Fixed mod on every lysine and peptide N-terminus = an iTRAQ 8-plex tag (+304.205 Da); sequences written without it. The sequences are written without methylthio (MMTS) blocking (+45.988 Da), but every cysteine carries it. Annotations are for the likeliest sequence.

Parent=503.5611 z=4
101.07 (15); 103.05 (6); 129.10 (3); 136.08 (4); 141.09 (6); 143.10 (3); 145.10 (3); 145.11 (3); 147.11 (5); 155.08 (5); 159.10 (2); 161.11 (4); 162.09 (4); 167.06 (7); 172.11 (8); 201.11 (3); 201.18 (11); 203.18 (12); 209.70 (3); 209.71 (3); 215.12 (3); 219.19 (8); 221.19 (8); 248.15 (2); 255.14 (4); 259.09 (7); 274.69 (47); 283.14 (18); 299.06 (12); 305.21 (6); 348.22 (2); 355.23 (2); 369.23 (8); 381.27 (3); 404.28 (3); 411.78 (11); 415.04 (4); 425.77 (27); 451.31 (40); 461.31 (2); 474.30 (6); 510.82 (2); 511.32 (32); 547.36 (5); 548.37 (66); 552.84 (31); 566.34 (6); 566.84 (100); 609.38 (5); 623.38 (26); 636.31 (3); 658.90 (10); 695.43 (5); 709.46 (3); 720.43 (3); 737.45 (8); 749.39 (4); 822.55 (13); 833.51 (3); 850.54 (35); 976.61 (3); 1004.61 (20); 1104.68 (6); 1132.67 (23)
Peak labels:
101.07	immonium Q
136.08	immonium Y
155.08	PG internal
274.69	y2++
283.14	PGQ internal
348.22	y3++
369.23	b3++
425.77	b4++
451.31	y1
474.30	b5++
548.37	y2
566.84	b7++
623.38	b8++
658.90	b9++
695.43	y3
709.46	a3
720.43	b3-NH3
737.45	b3
822.55	a4
833.51	b4-NH3
850.54	b4
976.61	a6
1004.61	b6
1104.68	a7
1132.67	b7
Call: RLYIPGQLAFPK (firm, 99%)
Mods: only the fixed ones
Mass error: -4.3 ppm
Cleavages seen: 9 of 11
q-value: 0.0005
Source protein: peptidylprolyl isomerase (CFC21_109111, A0A9R1MK68)
Precursor neutral mass: 2010.215 Da
Residues whose order the peaks leave open: R1-Y3

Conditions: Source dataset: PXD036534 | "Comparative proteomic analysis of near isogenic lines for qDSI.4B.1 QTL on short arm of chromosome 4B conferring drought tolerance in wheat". Biological source: Triticum aestivum. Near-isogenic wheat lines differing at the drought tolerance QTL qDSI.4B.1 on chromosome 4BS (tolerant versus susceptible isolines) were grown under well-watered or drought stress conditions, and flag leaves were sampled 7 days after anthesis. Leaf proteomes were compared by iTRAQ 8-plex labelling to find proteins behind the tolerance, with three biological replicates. Proteins were cut into peptides with trypsin. Mass spectrometer: Q Exactive HF.